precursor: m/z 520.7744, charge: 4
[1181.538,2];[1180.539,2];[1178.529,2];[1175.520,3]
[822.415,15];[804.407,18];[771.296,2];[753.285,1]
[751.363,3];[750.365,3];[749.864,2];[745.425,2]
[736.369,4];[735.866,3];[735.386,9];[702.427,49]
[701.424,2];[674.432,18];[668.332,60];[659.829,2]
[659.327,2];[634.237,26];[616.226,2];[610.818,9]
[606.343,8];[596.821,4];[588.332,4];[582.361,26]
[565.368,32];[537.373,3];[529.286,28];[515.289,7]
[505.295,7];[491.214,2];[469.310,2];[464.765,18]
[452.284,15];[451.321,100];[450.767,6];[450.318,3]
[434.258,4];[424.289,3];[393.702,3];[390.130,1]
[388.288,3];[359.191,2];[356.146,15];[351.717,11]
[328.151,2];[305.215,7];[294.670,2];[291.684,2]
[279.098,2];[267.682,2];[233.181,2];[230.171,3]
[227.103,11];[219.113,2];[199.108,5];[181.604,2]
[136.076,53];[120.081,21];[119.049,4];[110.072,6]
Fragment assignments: imm H (110.072); imm F (120.081); imm Y (136.076); int. PE-CO (199.108); int. PE (227.103); int. YD (279.098); y2++ (291.684); intact tag (305.215); b3++ (351.717); int. PEE (356.146); a1+ (424.289); y1+ (451.321); b1+ (452.284); b5++ (464.765); b6++ (529.286); a2+ (537.373); b2+ (565.368); y2+ (582.361); b7++ (610.818); int. PEEYD (634.237); b8-H2O++ (659.327); b8-H2O++ isotope (659.829); b8++ (668.332); a3+ (674.432); b3+ (702.427); y3+ (745.425); b9++ (749.864); b9++ isotope (750.365)
Possible identities:
#1 [+304.2071]-FLHPEEYDYMK[+304.2071]	very strong, 99%
Monoisotopic mass: 2079.0632 Da
Precursor mass error: +2.5 ppm
Bond coverage: 9 of 10
Taxon: Mus musculus
Termini: one end was not made by the enzyme
Order not shown by the fragments: P4-E5

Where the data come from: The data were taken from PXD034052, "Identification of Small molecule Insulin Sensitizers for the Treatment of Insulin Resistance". Species: Mus musculus. Recorded for this sample: multiplex: pooled TMTpro-16plex channels of mixed experimental conditions. For digestion, trypsin was used. Fragmentation: HCD; instrument: Orbitrap Eclipse.